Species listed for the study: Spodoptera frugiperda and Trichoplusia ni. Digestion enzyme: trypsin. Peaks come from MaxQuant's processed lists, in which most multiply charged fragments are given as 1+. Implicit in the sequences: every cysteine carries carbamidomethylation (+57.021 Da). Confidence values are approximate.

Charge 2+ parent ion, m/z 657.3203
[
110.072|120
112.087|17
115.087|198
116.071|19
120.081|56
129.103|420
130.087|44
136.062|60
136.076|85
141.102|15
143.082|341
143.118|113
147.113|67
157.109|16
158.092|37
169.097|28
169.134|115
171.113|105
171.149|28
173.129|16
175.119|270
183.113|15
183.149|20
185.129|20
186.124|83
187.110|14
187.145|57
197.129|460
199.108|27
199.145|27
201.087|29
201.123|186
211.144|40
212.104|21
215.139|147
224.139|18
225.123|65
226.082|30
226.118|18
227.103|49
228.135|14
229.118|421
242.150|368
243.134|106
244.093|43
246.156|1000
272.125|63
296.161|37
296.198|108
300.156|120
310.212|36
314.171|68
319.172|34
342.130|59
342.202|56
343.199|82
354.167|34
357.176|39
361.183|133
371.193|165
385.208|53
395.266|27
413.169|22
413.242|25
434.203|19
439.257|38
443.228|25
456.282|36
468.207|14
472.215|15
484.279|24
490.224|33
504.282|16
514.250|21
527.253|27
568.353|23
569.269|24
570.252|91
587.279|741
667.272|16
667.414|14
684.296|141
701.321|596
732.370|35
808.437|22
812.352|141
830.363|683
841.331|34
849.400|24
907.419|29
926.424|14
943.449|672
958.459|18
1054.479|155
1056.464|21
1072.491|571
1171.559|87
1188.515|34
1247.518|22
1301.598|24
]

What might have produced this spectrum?
AAVELENPEDAR (99%)

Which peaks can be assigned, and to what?
112.087 = Imm-R-NH3; 115.087 = a2; 143.082 = b2; 143.118 = internal-AV-CO; 157.109 = y1-H2O; 158.092 = y1-NH3; 171.113 = internal-AV; 175.119 = y1; 199.108 = internal-PE-CO; 201.123 = internal-VE-CO; 212.104 = internal-NP; 215.139 = internal-EL-CO; 224.139 = b3-H2O; 225.123 = internal-EL-H2O; 226.082 = internal-EN-H2O; 227.103 = internal-PE; 229.118 = internal-VE; 242.150 = b3; 243.134 = internal-EL; 244.093 = internal-EN; 246.156 = y2; 300.156 = internal-AVE; 342.130 = internal-PED; 342.202 = internal-VEL; 343.199 = a4; 357.176 = internal-LEN; 361.183 = y3; 371.193 = b4; 413.169 = internal-PEDA; 413.242 = internal-AVEL; 456.282 = a5; 472.215 = y4-H2O; 484.279 = b5; 490.224 = y4; 569.269 = y5-H2O; 570.252 = y5-NH3; 587.279 = y5; 684.296 = y6-NH3; 701.321 = y6; 812.352 = y7-H2O; 830.363 = y7; 926.424 = y8-NH3; 943.449 = y8; 1054.479 = y9-H2O; 1072.491 = y9; 1171.559 = y10

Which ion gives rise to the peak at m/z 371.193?
The peak at m/z 371.193 belongs to b4, i.e. the first 4 residues (AAVE), charge 1+.

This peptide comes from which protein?
Pre-mRNA-processing factor 6 (SFRICE_002178, A0A2H1W4Y1, Spodoptera frugiperda), residues 397 to 408 (not unique: other genes encoding it, 2).

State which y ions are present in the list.
y1, y2, y3, y4, y5, y6, y7, y8, y9 and y10.

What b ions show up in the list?
b2, b3, b4 and b5.